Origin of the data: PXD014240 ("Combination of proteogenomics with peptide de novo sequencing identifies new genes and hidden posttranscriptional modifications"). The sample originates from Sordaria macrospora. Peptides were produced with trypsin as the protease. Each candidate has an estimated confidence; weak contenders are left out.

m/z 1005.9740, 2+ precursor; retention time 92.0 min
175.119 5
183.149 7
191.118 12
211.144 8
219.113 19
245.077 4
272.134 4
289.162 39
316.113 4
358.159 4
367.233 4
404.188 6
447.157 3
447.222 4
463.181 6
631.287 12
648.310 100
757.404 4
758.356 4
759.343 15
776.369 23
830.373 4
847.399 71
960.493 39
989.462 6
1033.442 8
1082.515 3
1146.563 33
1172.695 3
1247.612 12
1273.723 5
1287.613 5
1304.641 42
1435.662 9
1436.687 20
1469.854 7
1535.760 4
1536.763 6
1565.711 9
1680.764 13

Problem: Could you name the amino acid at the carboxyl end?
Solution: Residue: arginine (R).

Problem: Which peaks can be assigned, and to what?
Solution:
175.119 y1
191.118 a2
219.113 b2
245.077 internal DE
272.134 y2-NH3
289.162 y2
358.159 internal IDE
404.188 y3
447.222 b4
631.287 y5-NH3
648.310 y5
758.356 y6-H2O
759.343 y6-NH3
776.369 y6
830.373 y7-NH3
847.399 y7
960.493 y8
1033.442 b9-H2O
1146.563 y9
1247.612 y10
1287.613 y11-NH3
1304.641 y11
1435.662 y12

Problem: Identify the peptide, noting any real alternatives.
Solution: AFIDEMGTWIAQPFDNR (99%)

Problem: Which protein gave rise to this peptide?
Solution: FAD-binding domain-containing protein (SMACR_06900, A0A8S8ZUA5), residues 475 to 491.